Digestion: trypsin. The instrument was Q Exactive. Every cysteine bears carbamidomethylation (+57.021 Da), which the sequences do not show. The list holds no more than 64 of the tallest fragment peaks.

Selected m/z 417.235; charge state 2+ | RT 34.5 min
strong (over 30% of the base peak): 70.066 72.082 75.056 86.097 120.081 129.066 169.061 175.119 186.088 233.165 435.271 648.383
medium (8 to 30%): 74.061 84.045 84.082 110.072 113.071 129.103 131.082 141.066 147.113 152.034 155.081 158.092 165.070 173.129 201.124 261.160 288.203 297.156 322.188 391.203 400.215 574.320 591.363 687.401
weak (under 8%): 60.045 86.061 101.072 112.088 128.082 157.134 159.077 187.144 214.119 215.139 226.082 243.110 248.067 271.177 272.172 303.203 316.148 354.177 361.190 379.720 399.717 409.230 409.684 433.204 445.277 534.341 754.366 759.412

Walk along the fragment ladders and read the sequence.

The precursor ion (m/z 417.235, charge 2+) has a neutral mass of 832.455 Da.

y series | from C-terminus | start H2O + H+ (19.018):
y1 175.119: +156.101 = R
y2 288.203: +113.084 = L/I
y3 435.271: +147.068 = F
y4 534.341: +99.070 = V
y5 591.363: +57.022 = G
y6 648.383: +57.020 = G
Gap between the last y ion and the whole peptide (MH+): 185.08 = a gap that could be A + N, or G + Q

b ladder, read from the N-terminal end, beginning with a proton (1.007):
b2 186.088: +185.081 = a gap that could be A + N, or G + Q
b3 243.110: +57.022 = G

That gives <185.081>GGVFLR; these steps do not settle the rest. L is written for L/I.

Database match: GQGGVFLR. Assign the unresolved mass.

- GQ: calculated 185.080, observed 185.081
The whole peptide comes to 832.456 Da, against 832.455 measured.

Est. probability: 0.99
Fragment annotation: 175.119 y1, 288.203 y2, 435.271 y3, 534.341 y4, 591.363 y5, 648.383 y6, 186.088 b2, 243.110 b3, 271.177 y2-NH3, 759.412 y7-NH3, 169.061 b2-NH3, 226.082 b3-NH3, 158.092 a2, 214.119 GGV internal, 361.190 GGVF internal, 72.082 immonium V, 84.045 immonium Q-NH3, 86.097 immonium L/I, 101.072 immonium Q, 112.088 immonium R-NH3, 120.081 immonium F
Probably mixed in: FLEAAGVK, 2+, precursor 417.74. Ions: 147.113 y1, 261.160 b2, 303.203 y3, 445.277 y5, 574.320 y6, 687.401 y7